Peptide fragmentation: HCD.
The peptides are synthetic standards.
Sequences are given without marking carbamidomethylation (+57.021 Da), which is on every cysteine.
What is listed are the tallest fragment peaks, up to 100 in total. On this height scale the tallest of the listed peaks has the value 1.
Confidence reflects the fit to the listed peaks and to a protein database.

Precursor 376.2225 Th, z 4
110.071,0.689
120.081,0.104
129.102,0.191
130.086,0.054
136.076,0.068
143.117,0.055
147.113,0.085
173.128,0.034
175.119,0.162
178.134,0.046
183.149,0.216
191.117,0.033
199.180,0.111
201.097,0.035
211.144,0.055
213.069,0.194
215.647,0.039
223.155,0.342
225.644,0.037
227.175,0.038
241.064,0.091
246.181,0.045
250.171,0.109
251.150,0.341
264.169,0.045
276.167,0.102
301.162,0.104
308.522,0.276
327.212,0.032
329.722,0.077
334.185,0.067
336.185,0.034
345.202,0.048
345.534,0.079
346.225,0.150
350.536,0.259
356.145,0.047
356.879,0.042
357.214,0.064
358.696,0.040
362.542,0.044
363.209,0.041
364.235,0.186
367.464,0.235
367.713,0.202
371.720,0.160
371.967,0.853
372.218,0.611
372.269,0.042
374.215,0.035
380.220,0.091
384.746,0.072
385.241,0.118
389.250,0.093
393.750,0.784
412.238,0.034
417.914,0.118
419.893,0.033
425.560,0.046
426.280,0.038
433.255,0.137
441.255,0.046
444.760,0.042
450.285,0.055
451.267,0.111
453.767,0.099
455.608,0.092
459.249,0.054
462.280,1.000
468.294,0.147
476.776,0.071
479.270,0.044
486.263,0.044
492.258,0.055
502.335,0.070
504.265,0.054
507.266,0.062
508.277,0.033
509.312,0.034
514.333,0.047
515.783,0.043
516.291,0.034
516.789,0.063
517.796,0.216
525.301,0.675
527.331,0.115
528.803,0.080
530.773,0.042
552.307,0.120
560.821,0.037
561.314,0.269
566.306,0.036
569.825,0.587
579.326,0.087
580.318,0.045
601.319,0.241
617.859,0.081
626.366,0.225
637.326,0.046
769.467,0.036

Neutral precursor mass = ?
Neutral mass = 4 × (m/z − 1.00728) = 1500.861 Da.

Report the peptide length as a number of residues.
Length: 12 residues.

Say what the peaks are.
175.12 y1, 276.17 y2, 389.25 y3, 502.34 y4, 329.72 y5 2+, 393.75 y6 2+, 462.28 y7 2+, 308.52 y7 3+, 569.83 y9 2+, 380.22 y9 3+, 626.37 y10 2+, 417.91 y10 3+, 455.61 y11 3+, 251.15 b2, 364.24 b3, 451.27 b4, 579.33 b5, 358.70 b6 2+, 334.19 b8 3+, 769.47 y6-NH3, 384.75 y6-H2O 2+, 385.24 y6-NH3 2+, 453.77 y7-NH3 2+, 517.80 y8-NH3 2+, 560.82 y9-H2O 2+, 617.86 y10-NH3 2+, 346.23 b3-H2O, 433.26 b4-H2O, 561.31 b5-H2O, 492.26 b8-NH3 2+, 223.16 a2, 371.72 parent-H2O 4+, 371.97 parent-NH3 4+, 199.18 IL-CO internal, 227.18 IL internal, 110.07 H immonium, 372.22 parent-NH3 4+ 13C

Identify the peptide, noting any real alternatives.
* HILSQHQRLLTR: near certain, 99%

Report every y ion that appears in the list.
y1, y2, y3, y4, y5, y6, y7, y9, y10 and y11.

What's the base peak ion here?
It is y7 2+ at m/z 462.280: the last 7 residues (HQRLLTR), charge 2+.